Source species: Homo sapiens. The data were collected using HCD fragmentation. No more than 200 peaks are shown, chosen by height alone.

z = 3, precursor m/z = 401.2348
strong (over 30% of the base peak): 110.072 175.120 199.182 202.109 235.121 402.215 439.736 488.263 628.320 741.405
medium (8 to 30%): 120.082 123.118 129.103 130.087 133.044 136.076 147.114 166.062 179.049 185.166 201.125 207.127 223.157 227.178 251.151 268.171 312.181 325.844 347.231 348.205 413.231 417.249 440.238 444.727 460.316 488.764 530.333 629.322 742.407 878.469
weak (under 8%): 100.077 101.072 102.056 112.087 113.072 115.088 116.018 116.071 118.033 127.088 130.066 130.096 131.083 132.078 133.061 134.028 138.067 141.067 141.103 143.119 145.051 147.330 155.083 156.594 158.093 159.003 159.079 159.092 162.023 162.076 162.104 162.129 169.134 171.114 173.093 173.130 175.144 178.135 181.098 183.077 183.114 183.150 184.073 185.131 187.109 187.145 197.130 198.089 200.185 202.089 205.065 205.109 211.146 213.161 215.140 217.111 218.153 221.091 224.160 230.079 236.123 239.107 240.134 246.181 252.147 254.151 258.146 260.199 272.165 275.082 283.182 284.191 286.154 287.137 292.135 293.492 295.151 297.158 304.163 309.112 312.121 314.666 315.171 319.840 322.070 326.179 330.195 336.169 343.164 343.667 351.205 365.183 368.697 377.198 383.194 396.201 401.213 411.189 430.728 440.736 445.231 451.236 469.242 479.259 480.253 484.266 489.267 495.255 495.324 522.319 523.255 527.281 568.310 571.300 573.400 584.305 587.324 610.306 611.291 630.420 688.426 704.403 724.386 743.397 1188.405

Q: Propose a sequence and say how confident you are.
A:
1. ILPHIGSATHR, probability 99%

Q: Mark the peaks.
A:
m/z 110.072: H immonium
m/z 112.087: R-17 immonium
m/z 131.083: internal SA-28
m/z 141.067: internal SA-18
m/z 143.119: internal IG-28
m/z 155.083: internal AT-18
m/z 156.594: y2^2+
m/z 158.093: y1-17
m/z 159.079: internal SA
m/z 171.114: internal IG
m/z 173.093: internal AT
m/z 175.120: y1
m/z 183.150: internal LP-28
m/z 199.182: a2
m/z 200.185: a2 iso1
m/z 207.127: internal PH-28
m/z 211.146: internal LP
m/z 223.157: internal HI-28
m/z 224.160: internal HI-28 iso1
m/z 227.178: b2
m/z 235.121: internal PH
m/z 236.123: internal PH iso1
m/z 240.134: internal IGS-18
m/z 251.151: internal HI
m/z 258.146: internal IGS
m/z 286.154: y5^2+
m/z 293.492: y8^3+
m/z 295.151: y2-17
m/z 312.181: y2
m/z 314.666: y6^2+
m/z 315.171: y6^2+ iso1
m/z 325.844: y9^3+
m/z 326.179: y9^3+ iso1
m/z 348.205: internal LPH
m/z 396.201: y3-17
m/z 413.231: y3
m/z 430.728: y8-18^2+
m/z 439.736: y8^2+
m/z 440.238: y8^2+ iso1
m/z 440.736: y8^2+ iso2
m/z 479.259: y9-18^2+
m/z 484.266: y4
m/z 488.263: y9^2+
m/z 488.764: y9^2+ iso1
m/z 489.267: y9^2+ iso2
m/z 571.300: y5
m/z 610.306: y6-18
m/z 611.291: y6-17
m/z 628.320: y6
m/z 629.322: y6 iso1
m/z 724.386: y7-17
m/z 741.405: y7
m/z 742.407: y7 iso1
m/z 878.469: y8